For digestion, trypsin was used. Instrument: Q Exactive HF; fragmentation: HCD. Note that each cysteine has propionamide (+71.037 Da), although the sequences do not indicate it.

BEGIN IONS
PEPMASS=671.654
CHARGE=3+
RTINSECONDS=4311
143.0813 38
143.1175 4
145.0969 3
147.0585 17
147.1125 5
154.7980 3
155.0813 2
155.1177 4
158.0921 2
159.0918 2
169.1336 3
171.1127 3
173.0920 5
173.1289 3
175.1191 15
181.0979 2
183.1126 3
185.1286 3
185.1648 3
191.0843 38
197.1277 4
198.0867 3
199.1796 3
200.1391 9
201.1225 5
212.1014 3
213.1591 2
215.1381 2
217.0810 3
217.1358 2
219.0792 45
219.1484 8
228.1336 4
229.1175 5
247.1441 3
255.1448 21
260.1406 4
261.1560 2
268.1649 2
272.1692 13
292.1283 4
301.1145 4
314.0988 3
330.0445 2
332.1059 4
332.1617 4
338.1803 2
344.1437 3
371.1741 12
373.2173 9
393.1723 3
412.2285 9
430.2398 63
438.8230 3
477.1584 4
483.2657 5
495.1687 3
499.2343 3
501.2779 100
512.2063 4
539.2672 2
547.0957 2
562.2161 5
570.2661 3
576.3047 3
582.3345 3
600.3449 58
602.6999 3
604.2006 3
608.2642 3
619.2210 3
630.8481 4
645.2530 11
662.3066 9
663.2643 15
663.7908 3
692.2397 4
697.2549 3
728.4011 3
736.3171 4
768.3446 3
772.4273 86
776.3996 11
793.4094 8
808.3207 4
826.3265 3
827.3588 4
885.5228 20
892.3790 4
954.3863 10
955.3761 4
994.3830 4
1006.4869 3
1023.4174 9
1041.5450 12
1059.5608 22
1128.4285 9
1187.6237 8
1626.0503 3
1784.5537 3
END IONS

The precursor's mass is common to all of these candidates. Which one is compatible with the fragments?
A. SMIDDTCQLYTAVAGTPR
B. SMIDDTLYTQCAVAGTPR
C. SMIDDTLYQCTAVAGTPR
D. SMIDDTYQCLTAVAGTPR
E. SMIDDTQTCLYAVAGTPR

Candidate D: SMIDDTYQCLTAVAGTPR. b and y ion matches: 11 for A, 10 for B, 11 for C, 17 for D and 11 for E.

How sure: 99%
What each peak is: y1 (175.1191); y2 (272.1692); y3 (373.2173); y4 (430.2398); y5 (501.2779); y6 (600.3449); y8 (772.4273); y9 (885.5228); y10 (1059.5608); y11 (1187.6237); b2 (219.0792); b3 (332.1617); b5 (562.2161); b6 (663.2643); b7 (826.3265); b8 (954.3863); b9 (1128.4285); y1-NH3 (158.0921); y2-NH3 (255.1448); y4-H2O (412.2285); y5-H2O (483.2657); y6-H2O (582.3345); y10-H2O (1041.5450); b6-H2O (645.2530); b7-H2O (808.3207); a2 (191.0843); internal-AV-CO (143.1175); internal-TA-CO (145.0969); internal-TA-H2O (155.0813); internal-AV (171.1127); internal-TA (173.0920); internal-LT-H2O (197.1277); internal-ID-CO (201.1225); internal-LT (215.1381); internal-DT (217.0810); internal-VAG (228.1336); internal-ID (229.1175); internal-YQ (292.1283); internal-DDT-H2O (314.0988); internal-DDT (332.1059); internal-IDD (344.1437); internal-DDTY (495.1687)